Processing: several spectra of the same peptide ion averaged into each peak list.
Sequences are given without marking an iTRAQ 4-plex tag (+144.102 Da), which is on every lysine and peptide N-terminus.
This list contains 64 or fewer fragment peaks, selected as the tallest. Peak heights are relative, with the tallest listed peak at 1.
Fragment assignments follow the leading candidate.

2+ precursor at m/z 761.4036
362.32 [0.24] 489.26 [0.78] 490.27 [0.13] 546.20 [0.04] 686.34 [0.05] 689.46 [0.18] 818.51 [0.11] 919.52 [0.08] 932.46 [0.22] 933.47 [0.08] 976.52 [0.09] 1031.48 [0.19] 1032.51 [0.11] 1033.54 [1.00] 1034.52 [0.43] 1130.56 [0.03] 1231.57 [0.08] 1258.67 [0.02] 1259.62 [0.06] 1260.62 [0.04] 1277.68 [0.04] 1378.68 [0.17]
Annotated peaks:
y2 +AK 362.32
y5 +VVE 689.46
y6 +E 818.51
y7 +T 919.52
y8 +G 976.52
y9 +G 1033.54
b3 +TQD 489.26
b4 +G 546.20
b8 932.46
b9 +V 1031.48
b11 +EA 1231.57
y10-H2O 1130.56
y11-H2O 1258.67
y11-NH3 1259.62
b6-H2O 686.34
b3+i 490.27
b8+i 933.47
b9+i 1032.51
y9+i 1034.52
y11-NH3+i 1260.62
ID: TQDGGTEVVEAK (very strong, 99%)
PTMs: only the fixed ones | Theoretical neutral mass: 1520.7926 Da | Share of listed intensity explained: 95% | Order taken from the database: T1-D3

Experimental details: The specimen is from Arabidopsis thaliana. The data were collected using CID fragmentation. Fragment tolerance: 0.5 m/z.